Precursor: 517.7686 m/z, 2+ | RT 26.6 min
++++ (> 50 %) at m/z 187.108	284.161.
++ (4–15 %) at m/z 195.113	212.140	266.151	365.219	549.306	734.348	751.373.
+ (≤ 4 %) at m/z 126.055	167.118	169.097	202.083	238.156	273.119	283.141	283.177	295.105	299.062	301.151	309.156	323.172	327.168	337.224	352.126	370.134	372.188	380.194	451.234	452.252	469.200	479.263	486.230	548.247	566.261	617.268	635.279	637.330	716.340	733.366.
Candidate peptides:
  VSNAGGPPAPPA: 99%
Chemical formula: C45H71N13O15; Mass error: +3.3 ppm; Bonds covered: 6 of 11; Protein match: Vasodilator-stimulated phosphoprotein (VASP, P50552); Neutral mass: 1033.523 Da
Peaks accounted for: 167.118 is int. PP-28, 169.097 is b2-18, 187.108 is b2, 195.113 is int. PP, 202.083 is int. SN, 266.151 is y3-18, 273.119 is int. SNA, 283.141 is b3-18, 284.161 is y3, 301.151 is b3, 309.156 is int. GGPP, 323.172 is int. GPPA, 372.188 is b4, 452.252 is y5, 469.200 is b6-17, 486.230 is b6, 549.306 is y6, 566.261 is b7-17, 733.366 is b9-18, 734.348 is b9-17, 751.373 is b9

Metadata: Sample species: Homo sapiens. The fragmentation method was HCD.